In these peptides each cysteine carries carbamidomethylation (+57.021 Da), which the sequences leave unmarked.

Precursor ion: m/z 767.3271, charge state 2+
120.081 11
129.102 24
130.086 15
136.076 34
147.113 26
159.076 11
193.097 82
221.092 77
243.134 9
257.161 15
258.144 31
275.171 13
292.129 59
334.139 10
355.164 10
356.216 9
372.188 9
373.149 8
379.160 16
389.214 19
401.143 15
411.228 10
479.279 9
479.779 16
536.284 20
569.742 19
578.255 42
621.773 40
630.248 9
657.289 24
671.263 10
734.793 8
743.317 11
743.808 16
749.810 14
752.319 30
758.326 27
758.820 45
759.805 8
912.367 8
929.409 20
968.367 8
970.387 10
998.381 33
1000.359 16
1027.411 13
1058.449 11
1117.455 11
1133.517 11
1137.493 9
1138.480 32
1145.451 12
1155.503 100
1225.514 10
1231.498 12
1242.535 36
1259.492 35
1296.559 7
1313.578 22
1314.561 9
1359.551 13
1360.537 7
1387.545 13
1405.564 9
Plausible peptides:
  GYASPEGNAEFNQK and a sodium ion in place of a proton (+21.982 Da), position not fixed by the fragments (prob. 0.90)
Annotated peaks: 120.081 = imm F, 129.102 = y1-H2O, 130.086 = y1-NH3, 136.076 = imm Y, 147.113 = y1, 159.076 = internal-AS, 193.097 = a2, 221.092 = b2, 257.161 = y2-H2O, 258.144 = y2-NH3, 275.171 = y2, 292.129 = b3, 372.188 = y3-NH3, 379.160 = b4, 389.214 = y3, 536.284 = y4, 569.742 = y10-NH3(2+), 578.255 = y10(2+), 621.773 = y11(2+), 657.289 = y12(2+), 758.326 = p-H2O(2+), 758.820 = p-NH3(2+), 970.387 = a10, 998.381 = b10, 1058.449 = y9, 1117.455 = a11, 1137.493 = y10-H2O, 1138.480 = y10-NH3, 1145.451 = b11, 1155.503 = y10, 1225.514 = y11-NH3, 1231.498 = a12, 1242.535 = y11, 1259.492 = b12, 1313.578 = y12, 1359.551 = a13, 1387.545 = b13

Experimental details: The specimen is from Segatella baroniae B14. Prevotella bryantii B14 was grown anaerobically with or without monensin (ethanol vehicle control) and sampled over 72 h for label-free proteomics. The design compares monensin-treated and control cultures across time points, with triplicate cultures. Experimental condition: strain: B14; material: cells; medium: M2-B. Digestion protease: trypsin. For these measurements the instrument was Q Exactive HF and fragmentation was done by HCD.